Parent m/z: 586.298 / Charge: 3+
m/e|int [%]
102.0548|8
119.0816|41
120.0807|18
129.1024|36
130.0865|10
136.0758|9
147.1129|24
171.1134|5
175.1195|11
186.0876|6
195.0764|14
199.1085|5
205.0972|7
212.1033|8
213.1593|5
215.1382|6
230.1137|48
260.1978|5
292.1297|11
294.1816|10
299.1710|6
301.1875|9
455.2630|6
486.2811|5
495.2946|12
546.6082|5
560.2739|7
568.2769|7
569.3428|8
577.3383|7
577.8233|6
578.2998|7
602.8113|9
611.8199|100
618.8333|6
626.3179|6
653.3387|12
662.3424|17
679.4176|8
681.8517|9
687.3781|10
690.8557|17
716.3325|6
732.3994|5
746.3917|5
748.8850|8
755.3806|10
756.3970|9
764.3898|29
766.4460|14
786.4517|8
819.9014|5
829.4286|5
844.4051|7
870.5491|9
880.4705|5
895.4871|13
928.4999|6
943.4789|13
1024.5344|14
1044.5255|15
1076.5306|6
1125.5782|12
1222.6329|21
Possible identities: {"TQFGTPTEESGKYALK": 0.99}
Mods: none | Formula: C78H121N19O27 | Calculated mass: 1755.8679 Da | Share of listed intensity explained: 61% | Bonds covered: 11 of 15 | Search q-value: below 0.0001 | Taxon: Cellulophaga lytica
Peak identities: 102.0548 [imm E]; 120.0807 [imm F]; 129.1024 [y1-H2O]; 130.0865 [y1-NH3]; 136.0758 [imm Y]; 147.1129 [y1]; 171.1134 [internal TP-CO]; 199.1085 [internal TP]; 205.0972 [internal FG]; 212.1033 [b2-H2O]; 230.1137 [b2]; 260.1978 [y2]; 602.8113 [y11-H2O^2]; 611.8199 [y11^2]; 653.3387 [y12-H2O^2]; 662.3424 [y12^2]; 679.4176 [y6]; 681.8517 [y13-H2O^2]; 690.8557 [y13^2]; 716.3325 [b7-NH3]; 755.3806 [y14-H2O^2]; 764.3898 [y14^2]; 766.4460 [y7]; 819.9014 [y15-NH3^2]; 895.4871 [y8]; 1024.5344 [y9]; 1125.5782 [y10]; 1222.6329 [y11]

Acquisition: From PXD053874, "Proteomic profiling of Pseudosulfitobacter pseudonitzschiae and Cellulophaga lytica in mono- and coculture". Species listed for the study: Cellulophaga lytica and Pseudosulfitobacter pseudonitzschiae. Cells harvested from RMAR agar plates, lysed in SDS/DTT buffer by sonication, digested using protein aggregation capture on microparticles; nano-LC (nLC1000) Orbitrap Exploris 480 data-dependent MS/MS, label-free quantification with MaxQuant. Protein cleavage by trypsin. MS/MS on Orbitrap Exploris 480, fragmentation by HCD.